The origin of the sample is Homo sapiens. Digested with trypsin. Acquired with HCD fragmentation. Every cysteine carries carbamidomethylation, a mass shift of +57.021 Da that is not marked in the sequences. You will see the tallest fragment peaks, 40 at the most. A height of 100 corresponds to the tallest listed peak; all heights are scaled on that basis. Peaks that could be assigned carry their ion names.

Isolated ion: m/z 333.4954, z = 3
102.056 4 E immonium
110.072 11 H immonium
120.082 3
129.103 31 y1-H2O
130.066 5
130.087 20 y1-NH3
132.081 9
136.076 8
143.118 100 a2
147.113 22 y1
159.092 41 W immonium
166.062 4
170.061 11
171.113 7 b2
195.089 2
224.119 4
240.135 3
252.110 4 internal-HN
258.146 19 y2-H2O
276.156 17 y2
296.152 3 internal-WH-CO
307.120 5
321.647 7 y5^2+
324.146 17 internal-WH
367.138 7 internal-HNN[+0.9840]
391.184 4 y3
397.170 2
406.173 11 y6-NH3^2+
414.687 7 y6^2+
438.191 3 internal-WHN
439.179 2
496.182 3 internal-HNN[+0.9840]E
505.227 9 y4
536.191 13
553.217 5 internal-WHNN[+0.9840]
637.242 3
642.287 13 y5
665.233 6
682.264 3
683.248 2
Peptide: GIWHNN[+0.9840]EK
Match confidence: very strong
Alternative assignments: n/a
Chemical formula: C44H63N13O14
Calculated monoisotopic mass: 997.4617 Da
Precursor mass error: +2.6 ppm
Explained intensity: 81%
Source protein: Creatine kinase U-type, mitochondrial (CKMT1A, P12532)
Residues: 249-256
Protein's organism: Homo sapiens
Precursor neutral mass: 997.464 Da